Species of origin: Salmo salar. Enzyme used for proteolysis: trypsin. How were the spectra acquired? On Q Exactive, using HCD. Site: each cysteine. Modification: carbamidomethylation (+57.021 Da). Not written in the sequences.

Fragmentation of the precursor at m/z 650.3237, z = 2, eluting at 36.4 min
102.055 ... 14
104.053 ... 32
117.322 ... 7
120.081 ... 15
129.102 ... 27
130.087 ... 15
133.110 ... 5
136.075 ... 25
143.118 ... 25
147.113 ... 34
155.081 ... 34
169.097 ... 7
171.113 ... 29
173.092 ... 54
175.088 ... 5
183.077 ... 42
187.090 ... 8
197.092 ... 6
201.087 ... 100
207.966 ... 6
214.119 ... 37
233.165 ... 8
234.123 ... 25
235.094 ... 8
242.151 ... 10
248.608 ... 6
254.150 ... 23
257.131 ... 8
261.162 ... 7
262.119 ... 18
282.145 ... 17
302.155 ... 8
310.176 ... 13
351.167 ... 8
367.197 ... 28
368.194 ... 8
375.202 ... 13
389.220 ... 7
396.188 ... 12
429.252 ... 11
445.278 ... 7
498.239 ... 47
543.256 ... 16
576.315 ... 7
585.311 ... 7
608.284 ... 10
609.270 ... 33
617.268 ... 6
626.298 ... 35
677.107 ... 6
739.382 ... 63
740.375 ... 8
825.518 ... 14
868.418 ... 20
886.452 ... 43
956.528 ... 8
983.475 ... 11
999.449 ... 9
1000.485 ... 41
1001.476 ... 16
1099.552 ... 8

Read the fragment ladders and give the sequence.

The precursor ion (m/z 650.3237, charge 2+) has a neutral mass of 1298.633 Da.

y fragments, read from the C-terminus, starting with one water and one proton (19.018):
y1 147.113: +128.095 = K
y2 310.176: +163.063 = Y
y3 367.197: +57.021 = G
y4 498.239: +131.042 = M
y5 626.298: +128.059 = Q
y6 739.382: +113.084 = L/I
y7 886.452: +147.070 = F
y8 1000.485: +114.033 = N
y9 1099.552: +99.067 = V
Last y -> MH+ (whole peptide): 200.09 = a gap (could be A + E, in either order)

Sequence with mass gaps: [200.09]VNFLQMGYK. Each L may be isoleucine.

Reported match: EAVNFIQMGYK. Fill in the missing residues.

- EA: calculated 200.080, observed 200.09
The peptide's calculated mass is 1298.633 Da.

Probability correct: 99%
Assigned peaks: 147.113 y(1); 310.176 y(2); 367.197 y(3); 498.239 y(4); 626.298 y(5); 739.382 y(6); 886.452 y(7); 1000.485 y(8); 1099.552 y(9); 201.087 b(2); 129.102 y(1)-H2O; 130.087 y(1)-NH3; 609.270 y(5)-NH3; 983.475 y(8)-NH3; 183.077 b(2)-H2O; 282.145 b(3)-H2O; 396.188 b(4)-H2O; 543.256 b(5)-H2O; 102.055 a(1); 173.092 a(2); 214.119 int. VN; 233.165 int. FI-CO; 234.123 int. NF-CO; 242.151 int. IQ; 261.162 int. FI; 262.119 int. NF; 375.202 int. NFI; 389.220 int. FIQ; 104.053 imm(M); 120.081 imm(F); 136.075 imm(Y)
Apparently also in the isolation window: VAMMEYMAQVK/2 at m/z 650.81, with 171.113 b(2); 302.155 b(3); 445.278 y(4); 576.315 y(5); 868.418 y(7)